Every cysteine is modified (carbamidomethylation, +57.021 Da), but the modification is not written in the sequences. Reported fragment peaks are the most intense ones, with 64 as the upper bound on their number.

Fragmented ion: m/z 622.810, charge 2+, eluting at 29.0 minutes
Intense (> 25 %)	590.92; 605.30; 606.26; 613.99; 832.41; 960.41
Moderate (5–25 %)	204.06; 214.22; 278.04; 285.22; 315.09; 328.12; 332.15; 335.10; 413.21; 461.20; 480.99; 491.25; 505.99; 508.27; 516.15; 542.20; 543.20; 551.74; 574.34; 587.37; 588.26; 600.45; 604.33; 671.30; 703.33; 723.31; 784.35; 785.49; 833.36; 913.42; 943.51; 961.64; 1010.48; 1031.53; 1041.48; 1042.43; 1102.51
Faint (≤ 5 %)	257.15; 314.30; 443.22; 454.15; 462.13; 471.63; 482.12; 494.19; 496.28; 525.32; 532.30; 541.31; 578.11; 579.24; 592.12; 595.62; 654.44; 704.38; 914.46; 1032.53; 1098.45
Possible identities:
- AAAAQEELEQGK (almost certain, 99%)
PTMs: none; Calculated mass: 1243.6044 Da; Matched intensity: 52%; Cleavages seen: 11 of 11; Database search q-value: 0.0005; Protein match: Ribosomal RNA small subunit methyltransferase G (rsmG, A0A7V9Z5A6); Protein positions: 174-185; Species: Thermaerobacillus caldiproteolyticus; Measured neutral mass: 1243.605 Da; Order not fixed by the main ion series: none
Peak annotations: 204.06 = y2, 214.22 = b3, 257.15 = a4, 285.22 = b4, 315.09 = y3-NH3, 332.15 = y3, 413.21 = b5, 443.22 = y4-H2O, 461.20 = y4, 462.13 = y4 iso1, 542.20 = b6, 551.74 = y10++, 574.34 = y5, 587.37 = y11++, 613.99 = prec-H2O++, 671.30 = b7, 703.33 = y6, 704.38 = y6 iso1, 784.35 = b8, 785.49 = b8 iso1, 832.41 = y7, 833.36 = y7 iso1, 913.42 = b9, 914.46 = b9 iso1, 943.51 = y8-NH3, 960.41 = y8, 1031.53 = y9, 1032.53 = y9 iso1, 1041.48 = b10, 1042.43 = b10 iso1, 1098.45 = b11, 1102.51 = y10

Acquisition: Sample species: Thermaerobacillus caldiproteolyticus. Culture supernatant after 12 h at 55°C in casein medium; proteins precipitated with TCA/acetone, denatured in guanidine-HCl, reduced, alkylated, trypsin digested, ZipTip C18 desalted; LC-MS/MS on LTQ Orbitrap Elite. Sample details: strain: 1A02591; material: culture supernatant (secretome); medium: casein medium (0.3% casein, 0.2% yeast extract, artificial seawater, pH 7.5); time: 12 h growth at 55°C; extract: TCA/acetone precipitated proteins, trypsin digest; genome: JAEILW000000000. The peptides result from digestion with trypsin. The instrument in this experiment was LTQ Orbitrap Elite; ions were fragmented by CID. The fragment scans are low resolution (about ±0.5 m/z).